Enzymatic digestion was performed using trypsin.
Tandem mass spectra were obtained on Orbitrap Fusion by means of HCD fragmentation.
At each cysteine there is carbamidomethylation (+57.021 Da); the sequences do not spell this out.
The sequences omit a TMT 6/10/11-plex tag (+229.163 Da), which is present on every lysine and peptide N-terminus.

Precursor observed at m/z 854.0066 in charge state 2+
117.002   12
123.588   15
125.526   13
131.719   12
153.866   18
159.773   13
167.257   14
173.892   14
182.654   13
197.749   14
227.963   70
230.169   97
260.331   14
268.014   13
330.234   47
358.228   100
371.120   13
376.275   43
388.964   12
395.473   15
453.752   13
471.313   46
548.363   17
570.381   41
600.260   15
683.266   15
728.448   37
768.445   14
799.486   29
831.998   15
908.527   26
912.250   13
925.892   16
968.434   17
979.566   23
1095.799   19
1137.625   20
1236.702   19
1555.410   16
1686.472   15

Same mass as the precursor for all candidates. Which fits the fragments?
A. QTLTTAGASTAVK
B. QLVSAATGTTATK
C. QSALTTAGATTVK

Answer: B

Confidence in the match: 99%
Marked peaks: intact tag 230.169; a1 330.234; b1 358.228; y1 376.275; b2 471.313; y3 548.363; b3 570.381; b5 728.448; b6 799.486; y7 908.527; y8 979.566; y10 1137.625; y11 1236.702